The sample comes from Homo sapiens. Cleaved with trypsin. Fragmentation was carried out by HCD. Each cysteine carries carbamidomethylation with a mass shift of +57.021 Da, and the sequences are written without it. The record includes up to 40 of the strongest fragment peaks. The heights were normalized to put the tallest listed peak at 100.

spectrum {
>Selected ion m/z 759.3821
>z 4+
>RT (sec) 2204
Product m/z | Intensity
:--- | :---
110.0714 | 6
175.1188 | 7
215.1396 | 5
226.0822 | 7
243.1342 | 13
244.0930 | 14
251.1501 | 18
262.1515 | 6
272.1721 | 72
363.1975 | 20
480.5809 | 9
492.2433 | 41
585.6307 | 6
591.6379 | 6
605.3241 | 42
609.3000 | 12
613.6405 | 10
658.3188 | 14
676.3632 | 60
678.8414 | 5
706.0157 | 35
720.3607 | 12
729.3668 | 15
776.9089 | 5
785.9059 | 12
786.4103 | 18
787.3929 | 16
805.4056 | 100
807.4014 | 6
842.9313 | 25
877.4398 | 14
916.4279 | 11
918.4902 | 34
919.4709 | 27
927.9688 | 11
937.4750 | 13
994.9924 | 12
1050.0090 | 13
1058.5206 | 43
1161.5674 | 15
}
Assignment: LHNKENQHVQQTLNSTNEIEALETSR picked at isotope +1 (confidence 0.90)
Modified residues: none; Chemical formula: C125H205N41O47; Explained intensity: 76%; Backbone bonds with an ion: 14 of 25; From protein: F-box only protein 5 (FBXO5, Q9UKT4); Organism: Homo sapiens; Measured neutral mass: 3033.499 Da (M+1 peak); Order not shown by the fragments: L1-H2, N3-Q11, S15-T16, N17-E18
Fragment annotation:
- 805.41: y7
- 676.36: y6
- 1058.52: b18(2+)
- 605.32: y5
- 492.24: y4
- 706.02: b18(3+)
- 918.49: y8
- 842.93: b14(2+)
- 363.20: y3
- 786.41: b13(2+) M+1
- 251.15: b2
- 787.39: y7-H2O
- 729.37: b12(2+)
- 1161.57: y10
- 244.09: EN internal
- 877.44: b15-H2O(2+)
- 243.13: EI internal
- 1050.01: b18-NH3(2+)
- 785.91: b13(2+)
- 720.36: b12-H2O(2+)
- 927.97: b16-H2O(2+)
- 175.12: y1
- 226.08: EN-H2O internal
- 110.07: imm(H)
- 262.15: y2
- 776.91: b13-H2O(2+)
- 215.14: TL internal
- 678.84: b11(2+)